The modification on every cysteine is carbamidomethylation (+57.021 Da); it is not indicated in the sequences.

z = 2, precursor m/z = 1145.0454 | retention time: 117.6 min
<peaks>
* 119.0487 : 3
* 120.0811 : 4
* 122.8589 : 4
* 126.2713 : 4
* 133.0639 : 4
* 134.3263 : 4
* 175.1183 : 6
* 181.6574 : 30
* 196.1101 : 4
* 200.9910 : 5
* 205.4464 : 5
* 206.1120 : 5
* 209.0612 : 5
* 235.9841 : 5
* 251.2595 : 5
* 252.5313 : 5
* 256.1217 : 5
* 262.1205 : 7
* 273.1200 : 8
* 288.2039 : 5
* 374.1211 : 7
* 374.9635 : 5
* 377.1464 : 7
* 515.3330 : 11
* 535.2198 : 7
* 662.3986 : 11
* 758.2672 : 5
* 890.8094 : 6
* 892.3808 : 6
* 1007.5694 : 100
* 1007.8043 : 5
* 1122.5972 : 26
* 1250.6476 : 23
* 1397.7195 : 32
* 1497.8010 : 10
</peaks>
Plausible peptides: {"SANFDEEVFQDPFTFNILR": "near certain, 99%"}
Chemical formula: C105H149N25O33
Error: +0.6 ppm
From protein: Steroid C26-monooxygenase (cyp125, P9WPP1)
Position in protein: 343-361
Measured neutral mass: 2288.076 Da
Peaks accounted for:
- 175.12: y(1)+
- 288.20: y(2)+
- 515.33: y(4)+
- 662.40: y(5)+
- 1007.57: y(8)+
- 1122.60: y(9)+
- 1250.65: y(10)+
- 1397.72: y(11)+
- 273.12: b(3)+
- 535.22: b(5)+
- 892.38: b(8)+
- 262.12: internal-NF
- 374.12: internal-DEE
- 377.15: internal-NFD
- 120.08: imm F

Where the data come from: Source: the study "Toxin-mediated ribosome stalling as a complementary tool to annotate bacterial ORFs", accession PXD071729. Taxonomy: Mycobacterium tuberculosis H37Rv. Protease: trypsin. Tandem mass spectra were obtained on Orbitrap Eclipse.